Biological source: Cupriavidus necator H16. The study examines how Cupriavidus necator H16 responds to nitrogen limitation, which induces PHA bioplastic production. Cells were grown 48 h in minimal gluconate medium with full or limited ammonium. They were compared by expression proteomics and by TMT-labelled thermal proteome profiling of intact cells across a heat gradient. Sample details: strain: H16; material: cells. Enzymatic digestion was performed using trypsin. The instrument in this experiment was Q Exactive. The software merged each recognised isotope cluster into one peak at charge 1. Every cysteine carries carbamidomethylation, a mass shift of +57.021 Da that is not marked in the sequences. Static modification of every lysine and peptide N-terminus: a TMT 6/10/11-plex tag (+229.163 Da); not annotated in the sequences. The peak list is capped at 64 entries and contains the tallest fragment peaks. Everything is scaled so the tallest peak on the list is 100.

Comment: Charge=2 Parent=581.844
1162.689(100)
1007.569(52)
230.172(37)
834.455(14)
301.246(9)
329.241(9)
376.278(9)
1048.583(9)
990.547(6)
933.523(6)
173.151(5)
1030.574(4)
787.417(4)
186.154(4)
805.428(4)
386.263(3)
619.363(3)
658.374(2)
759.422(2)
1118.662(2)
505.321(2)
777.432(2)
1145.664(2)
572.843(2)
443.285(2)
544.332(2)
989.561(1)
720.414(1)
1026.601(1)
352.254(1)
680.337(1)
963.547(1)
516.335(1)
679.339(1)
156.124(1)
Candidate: VGGTNEK - 99%
Mods: only the fixed ones; Monoisotopic mass: 1161.6759 Da; Cleavages seen: 6 of 6; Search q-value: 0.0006; Source protein: Branched-chain-amino-acid aminotransferase (ilvE, Q0KE61); Position in protein: 292-298; Organism: Cupriavidus necator; Observed mass: 1161.673 Da
Annotated peaks: 1162.689 (parent+) | 230.172 (whole tag) | 834.455 (y6+) | 301.246 (a1+) | 329.241 (b1+) | 376.278 (y1+) | 787.417 (b6+) | 386.263 (b2+) | 619.363 (y3+) | 658.374 (b5+) | 759.422 (y5-H2O+) | 505.321 (y2+) | 777.432 (y5+) | 572.843 (parent-H2O++) | 443.285 (b3+) | 544.332 (b4+) | 720.414 (y4+) | 516.335 (a4+)